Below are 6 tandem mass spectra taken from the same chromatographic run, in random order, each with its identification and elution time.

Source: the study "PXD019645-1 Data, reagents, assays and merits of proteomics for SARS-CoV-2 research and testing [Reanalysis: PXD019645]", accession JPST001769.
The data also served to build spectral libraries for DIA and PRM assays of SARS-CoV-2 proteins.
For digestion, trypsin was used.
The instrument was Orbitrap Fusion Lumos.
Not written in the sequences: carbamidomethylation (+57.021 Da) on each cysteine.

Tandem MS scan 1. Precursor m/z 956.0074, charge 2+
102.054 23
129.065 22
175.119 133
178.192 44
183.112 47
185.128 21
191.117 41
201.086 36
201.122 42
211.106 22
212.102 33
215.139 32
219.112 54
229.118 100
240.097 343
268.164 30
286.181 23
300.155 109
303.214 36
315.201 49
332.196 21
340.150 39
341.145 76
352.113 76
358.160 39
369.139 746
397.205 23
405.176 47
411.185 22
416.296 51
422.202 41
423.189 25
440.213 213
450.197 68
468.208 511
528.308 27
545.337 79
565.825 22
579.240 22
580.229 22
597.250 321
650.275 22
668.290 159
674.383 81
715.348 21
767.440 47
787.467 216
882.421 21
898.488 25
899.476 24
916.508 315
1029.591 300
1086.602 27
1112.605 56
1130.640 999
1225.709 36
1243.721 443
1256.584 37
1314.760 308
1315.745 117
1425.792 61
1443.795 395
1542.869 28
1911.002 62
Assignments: {"y9": 1130.640, "b3": 369.139, "b4": 468.208, "y10": 1243.721, "y12": 1443.795, "b2": 240.097, "b5": 597.250, "y7": 916.508, "y11": 1314.760, "y8": 1029.591, "y6": 787.467, "a4": 440.213, "b6": 668.290, "y1": 175.119, "int(VEA)": 300.155, "int(EV)": 229.118, "y5": 674.383, "y4": 545.337, "b3-NH3": 352.113, "a3": 341.145, "b4-H2O": 450.197, "parent": 1911.002, "y12-H2O": 1425.792, "y3": 416.296, "int(EV-CO)": 201.122, "int(EVE)": 358.160, "int(EVE-H2O)": 340.150, "y10-H2O": 1225.709, "int(EA)": 201.086, "y2": 303.214, "a2": 212.102, "int(IT)": 215.139, "y13": 1542.869, "y4-NH3": 528.308, "y7-NH3": 899.476, "immonium E": 102.054, "int(EV-H2O)": 211.106, "b6-H2O": 650.275, "b5-H2O": 579.240, "b5-NH3": 580.229, "y9^2+": 565.825, "b8": 882.421, "int(AI)": 185.128}
Proposed peptide: [Gln->pyro-Glu]-QQEVEAITLELEELKR
Match confidence: 0.99
Elution time: 16.0 minutes

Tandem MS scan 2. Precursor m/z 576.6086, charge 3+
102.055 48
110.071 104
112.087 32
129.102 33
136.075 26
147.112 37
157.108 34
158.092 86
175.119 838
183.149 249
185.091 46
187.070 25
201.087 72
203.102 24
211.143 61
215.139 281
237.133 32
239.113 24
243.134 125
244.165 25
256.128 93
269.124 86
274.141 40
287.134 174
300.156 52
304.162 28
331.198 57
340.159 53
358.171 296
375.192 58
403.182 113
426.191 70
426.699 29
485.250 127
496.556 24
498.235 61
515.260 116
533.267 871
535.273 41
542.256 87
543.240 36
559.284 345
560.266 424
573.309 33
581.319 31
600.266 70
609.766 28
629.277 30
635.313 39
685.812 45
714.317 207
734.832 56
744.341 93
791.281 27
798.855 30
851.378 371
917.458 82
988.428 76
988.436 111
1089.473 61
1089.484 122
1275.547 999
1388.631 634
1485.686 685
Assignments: {"y10": 1275.547, "y1": 175.119, "y12": 1485.686, "y11": 1388.631, "y6": 851.378, "a2": 215.139, "int(PL-CO)": 183.149, "y5": 714.317, "y3": 485.250, "b2": 243.134, "y8": 1089.484, "y7": 988.436, "immonium H": 110.071, "y1-NH3": 158.092, "y6^2+": 426.191, "int(PL)": 211.143, "y12-NH3^2+": 734.832, "int(LGE)": 300.156, "immonium E": 102.055, "y11-H2O^2+": 685.812, "int(PLGETH)": 635.313, "y1-H2O": 157.108, "immonium R-NH3": 112.087, "y13-H2O^2+": 798.855, "y10-H2O^2+": 629.277, "y9^2+": 609.766, "immonium Y": 136.075, "int(GE)": 187.070, "int(TH)": 239.113}
Proposed peptide: LEPLGETHHNDFYR
Match confidence: 0.99
Elution time: 6.6 minutes

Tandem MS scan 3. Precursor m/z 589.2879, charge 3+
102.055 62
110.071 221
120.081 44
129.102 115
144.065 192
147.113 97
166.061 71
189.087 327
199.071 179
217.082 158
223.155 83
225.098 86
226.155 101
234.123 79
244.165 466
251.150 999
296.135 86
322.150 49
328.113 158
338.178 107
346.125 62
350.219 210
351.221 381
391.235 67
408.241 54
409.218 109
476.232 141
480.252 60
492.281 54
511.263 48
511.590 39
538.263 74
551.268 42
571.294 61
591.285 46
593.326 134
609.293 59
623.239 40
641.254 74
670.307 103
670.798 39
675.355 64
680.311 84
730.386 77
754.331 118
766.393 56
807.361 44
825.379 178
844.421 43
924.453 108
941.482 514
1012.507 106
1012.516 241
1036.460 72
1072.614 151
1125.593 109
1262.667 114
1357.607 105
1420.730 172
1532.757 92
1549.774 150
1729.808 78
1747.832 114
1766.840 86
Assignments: {"int(HL)": 251.150, "y8": 941.482, "y2": 244.165, "a2": 189.087, "y9": 1012.516, "immonium H": 110.071, "b2-H2O": 199.071, "b8": 825.379, "y13": 1420.730, "b2": 217.082, "b3-H2O": 328.113, "y14": 1549.774, "y5": 593.326, "b7": 754.331, "y1-H2O": 129.102, "y11": 1262.667, "y10": 1125.593, "int(ASHL)": 409.218, "y8-NH3": 924.453, "b13-H2O": 1357.607, "y2-H2O": 226.155, "y1": 147.113, "y14-NH3": 1532.757, "int(SH)": 225.098, "int(ASH)": 296.135, "int(HL-CO)": 223.155, "y6": 730.386, "b6": 641.254, "b10": 1036.460, "y3": 391.235, "y12^2+": 675.355, "immonium E": 102.055, "b3": 346.125, "y14-H2O^2+": 766.393, "y4": 492.281, "b8-H2O": 807.361, "immonium F": 120.081, "y7": 844.421, "b6-H2O": 623.239}
Proposed peptide: DTEASHLAPNHTTFPK
Match confidence: 0.99
Elution time: 6.0 minutes

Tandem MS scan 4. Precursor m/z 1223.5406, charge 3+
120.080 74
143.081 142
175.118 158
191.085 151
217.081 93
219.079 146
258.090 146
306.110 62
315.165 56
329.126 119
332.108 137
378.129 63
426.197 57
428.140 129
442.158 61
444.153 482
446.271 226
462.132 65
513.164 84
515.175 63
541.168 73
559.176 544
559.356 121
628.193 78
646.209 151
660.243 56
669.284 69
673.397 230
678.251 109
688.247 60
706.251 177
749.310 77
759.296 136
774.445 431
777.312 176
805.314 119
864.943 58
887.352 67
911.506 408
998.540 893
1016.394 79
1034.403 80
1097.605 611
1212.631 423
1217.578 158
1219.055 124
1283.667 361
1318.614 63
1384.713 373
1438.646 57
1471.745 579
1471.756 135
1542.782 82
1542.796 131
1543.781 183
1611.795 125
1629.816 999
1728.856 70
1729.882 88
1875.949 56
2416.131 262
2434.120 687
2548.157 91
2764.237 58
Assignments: {"y16": 1629.816, "y9": 998.540, "y23": 2434.120, "y10": 1097.605, "y14": 1471.745, "int(PCADD)": 559.176, "int(PCAD)": 444.153, "y7": 774.445, "y11": 1212.631, "y8": 911.506, "y13": 1384.713, "y12": 1283.667, "y23-H2O": 2416.131, "y6": 673.397, "y4": 446.271, "int(PCADDF)": 706.251, "b8": 777.312, "y1": 175.118, "a2": 191.085, "b7-H2O": 646.209, "int(PC)": 258.090, "b2": 219.079, "int(SED)": 332.108, "b8-H2O": 759.296, "y16-H2O": 1611.795, "y5": 559.356, "int(PCA)": 329.126, "int(SE)": 217.081, "y24": 2548.157, "y15": 1542.782, "b10": 1034.403, "b10-H2O": 1016.394, "a8": 749.310, "immonium F": 120.080, "b9-H2O": 887.352, "int(DDF)": 378.129, "b3": 306.110, "y17^2+": 864.943, "y26": 2764.237, "y18": 1875.949}
Proposed peptide: SMSEDGGLQESNPCADDFVSASTADVSHTNLGTIR
Match confidence: 0.99
Elution time: 12.1 minutes

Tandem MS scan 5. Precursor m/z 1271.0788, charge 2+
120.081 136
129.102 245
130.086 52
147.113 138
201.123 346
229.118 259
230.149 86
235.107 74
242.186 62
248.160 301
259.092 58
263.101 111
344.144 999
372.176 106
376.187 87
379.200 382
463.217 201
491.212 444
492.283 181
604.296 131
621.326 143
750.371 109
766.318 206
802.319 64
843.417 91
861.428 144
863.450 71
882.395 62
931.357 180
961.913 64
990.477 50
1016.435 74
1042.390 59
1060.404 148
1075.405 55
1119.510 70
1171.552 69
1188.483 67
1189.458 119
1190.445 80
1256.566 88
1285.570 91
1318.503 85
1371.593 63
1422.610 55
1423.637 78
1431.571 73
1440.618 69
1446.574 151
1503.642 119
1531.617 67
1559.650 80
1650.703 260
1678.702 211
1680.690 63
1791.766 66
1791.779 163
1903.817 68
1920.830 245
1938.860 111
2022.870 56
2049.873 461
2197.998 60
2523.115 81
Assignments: {"b3": 344.144, "b16": 2049.873, "b4": 491.212, "y3": 379.200, "a2": 201.123, "y2": 248.160, "a13": 1650.703, "b2": 229.118, "b15": 1920.830, "y1-H2O": 129.102, "b13": 1678.702, "b12^2+": 766.318, "a4": 463.217, "y4": 492.283, "b14": 1791.779, "b7": 861.428, "y5": 621.326, "y1": 147.113, "immonium F": 120.081, "b5": 604.296, "a12": 1503.642, "int(DF)": 263.101, "y6": 750.371, "int(LEE)": 372.176, "y10": 1285.570, "b7-H2O": 843.417, "b10": 1256.566, "int(IDF)": 376.187, "y2-H2O": 230.149, "b16-H2O^2+": 1016.435, "int(DF-CO)": 235.107, "y7": 863.450, "b9": 1119.510, "b15-NH3": 1903.817, "b12": 1531.617, "y14-H2O": 1791.766, "b11": 1371.593, "int(LK)": 242.186, "y17": 2197.998, "int(EE)": 259.092, "y1-NH3": 130.086, "b8": 990.477}
Proposed peptide: DIDFLKEEEHDCFLEEIMTK
Match confidence: 0.99
Elution time: 15.0 minutes

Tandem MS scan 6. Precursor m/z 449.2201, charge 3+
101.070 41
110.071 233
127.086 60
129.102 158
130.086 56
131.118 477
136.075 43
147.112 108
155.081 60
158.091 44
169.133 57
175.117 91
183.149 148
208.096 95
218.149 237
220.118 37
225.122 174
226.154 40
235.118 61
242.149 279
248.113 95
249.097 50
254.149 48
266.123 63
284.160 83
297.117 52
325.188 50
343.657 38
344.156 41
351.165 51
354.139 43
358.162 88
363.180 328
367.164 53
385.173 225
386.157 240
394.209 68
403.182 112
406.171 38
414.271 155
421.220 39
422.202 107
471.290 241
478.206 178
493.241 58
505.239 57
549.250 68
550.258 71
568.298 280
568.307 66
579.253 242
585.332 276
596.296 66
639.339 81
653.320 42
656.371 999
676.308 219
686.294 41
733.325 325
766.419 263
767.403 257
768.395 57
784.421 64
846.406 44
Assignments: {"y3": 363.180, "y7": 733.325, "y5": 579.253, "b3-NH3": 386.157, "immonium H": 110.071, "b3-H2O": 385.173, "y6": 676.308, "y4": 478.206, "b3": 403.182, "b2-H2O": 248.113, "y1": 175.117, "y7-H2O^2+": 358.162, "b10-NH3^2+": 549.250, "b5-NH3": 596.296, "b2": 266.123, "y7^2+": 367.164, "b2-NH3": 249.097, "y8": 846.406, "y1-NH3": 158.091, "b6-NH3": 653.320, "a1": 101.070}
Proposed peptide: QHHPLGPTDMGR
Match confidence: 0.99
Elution time: 3.8 minutes